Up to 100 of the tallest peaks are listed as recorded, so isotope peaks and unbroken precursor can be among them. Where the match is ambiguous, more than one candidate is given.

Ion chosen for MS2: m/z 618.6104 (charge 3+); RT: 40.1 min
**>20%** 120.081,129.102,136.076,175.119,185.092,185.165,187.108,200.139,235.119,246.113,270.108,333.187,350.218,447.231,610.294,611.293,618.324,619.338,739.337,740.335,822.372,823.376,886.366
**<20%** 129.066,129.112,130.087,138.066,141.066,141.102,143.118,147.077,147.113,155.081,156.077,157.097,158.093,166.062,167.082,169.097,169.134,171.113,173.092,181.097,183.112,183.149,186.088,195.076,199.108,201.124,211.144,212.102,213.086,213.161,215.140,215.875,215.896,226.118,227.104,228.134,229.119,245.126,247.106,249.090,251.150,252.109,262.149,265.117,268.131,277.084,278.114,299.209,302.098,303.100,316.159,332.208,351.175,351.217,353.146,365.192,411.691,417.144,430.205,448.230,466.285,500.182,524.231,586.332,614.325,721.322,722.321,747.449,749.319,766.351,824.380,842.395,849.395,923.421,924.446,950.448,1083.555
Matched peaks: 129.112 = R immonium, 136.076 = Y immonium, 158.093 = y1-NH3, 175.119 = y1, 185.165 = a2, 213.161 = b2, 245.126 = y2-NH3, 262.149 = y2, 270.108 = internal PGD, 316.159 = y3-NH3, 332.208 = b3-H2O, 333.187 = y3, 350.218 = b3, 417.144 = internal PGDM(ox), 430.205 = y4-NH3, 447.231 = y4, 448.230 = y4 M+1, 610.294 = y5, 611.293 = y5 M+1, 721.322 = y6-H2O, 722.321 = y6-H2O M+1, 739.337 = y6, 740.335 = y6 M+1, 766.351 = b7, 822.372 = y7-CH4SO, 823.376 = y7-CH4SO M+1, 824.380 = y7-CH4SO M+2, 849.395 = b8-H2O, 886.366 = y7, 923.421 = y8-CH4SO, 950.448 = b9-H2O
Assignment: VLHPGDM(ox)TTM(ox)EYNASR, 98%
Formula: C76H120N22O28S2 | Theoretical neutral mass: 1852.8084 Da | Measured neutral mass: 1852.809 Da | Order taken from the database: V1-L2, P4-M7

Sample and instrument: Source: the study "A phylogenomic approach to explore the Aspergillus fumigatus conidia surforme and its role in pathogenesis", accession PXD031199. Sample details: material: conidial surface peptides (trypsin shaving); medium: potato dextrose agar. Protease used: trypsin. Instrument | Q Exactive HF.